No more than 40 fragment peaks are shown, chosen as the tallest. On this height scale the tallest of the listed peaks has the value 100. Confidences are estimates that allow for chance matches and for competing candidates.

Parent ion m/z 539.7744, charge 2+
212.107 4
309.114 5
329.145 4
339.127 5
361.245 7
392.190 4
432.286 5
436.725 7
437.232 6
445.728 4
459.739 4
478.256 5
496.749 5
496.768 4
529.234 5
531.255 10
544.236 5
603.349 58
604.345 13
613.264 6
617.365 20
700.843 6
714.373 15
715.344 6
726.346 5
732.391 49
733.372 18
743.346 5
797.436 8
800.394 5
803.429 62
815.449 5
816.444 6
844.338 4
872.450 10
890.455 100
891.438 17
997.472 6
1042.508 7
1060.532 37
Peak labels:
361.245,y_3
432.286,y_4
603.349,y_6
732.391,y_7
803.429,y_8
890.455,y_9
445.728,y_9²⁺
714.373,y_7-H2O
872.450,y_9-H2O
436.725,y_9-H2O²⁺
329.145,b_4-H2O
531.255,parent-NH3²⁺
First choice: STSAEGNATIK
Reliability: 0.99
Close rivals: none in contention
Formula: C43H75N13O19 | Theoretical neutral mass: 1077.5302 Da | Mass error: +3.7 ppm | Share of listed intensity explained: 60% | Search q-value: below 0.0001 | Stretches of unproven order: S1-T2, G6-N7, T9-K11

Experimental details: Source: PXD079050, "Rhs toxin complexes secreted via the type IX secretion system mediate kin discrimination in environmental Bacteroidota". The sample was sourced from Chryseobacterium nematophagum. Experimental condition: material: culture supernatant (secreted proteins); genotype: wild type; time: overnight culture; extract: TCA precipitation. For digestion, trypsin was used. Mass spectrometer used: timsTOF HT.